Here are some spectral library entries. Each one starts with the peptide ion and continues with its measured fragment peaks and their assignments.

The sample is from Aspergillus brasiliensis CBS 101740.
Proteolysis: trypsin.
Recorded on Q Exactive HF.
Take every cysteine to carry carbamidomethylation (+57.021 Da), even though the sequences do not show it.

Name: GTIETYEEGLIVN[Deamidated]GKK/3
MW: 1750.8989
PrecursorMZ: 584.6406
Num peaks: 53
129.102 591 y1-H2O
130.087 94 y1-NH3
131.081 208 a2
136.076 683 imm. Y
138.396 98
140.071 121
141.066 150 b2-H2O
147.112 181 y1
152.621 77
158.090 83
159.076 323 b2
173.129 91
175.119 113
185.092 105
186.123 175 int GK
197.129 109 int TI-H2O
199.181 100
201.123 82
213.087 109 int ET-H2O
215.139 316 int TI
231.098 102 int ET
237.123 601 int TY-CO
241.079 113 int EE-H2O
243.134 311 int IE
254.149 416 b3-H2O
257.197 87 y2-H2O
259.091 82 int EE
265.118 360 int TY
283.141 197
293.114 269 int YE
316.114 97 int EEG
332.229 325 y3
358.137 94
376.151 194
400.218 109 int VN[Deamidated]GK
447.256 999 y4
523.205 134 int ETYE
546.325 929 y5
564.260 86
625.839 94 y11^2
659.410 631 y6
731.879 194 y13-H2O^2
740.874 103 y13^2
822.348 112
829.519 533 y8
855.402 222
940.553 128 y9-H2O
958.551 544 y9
1025.005 94
1069.577 158 y10-H2O
1087.597 308 y10
1250.652 203 y11
1351.688 93 y12
Match probability: 0.99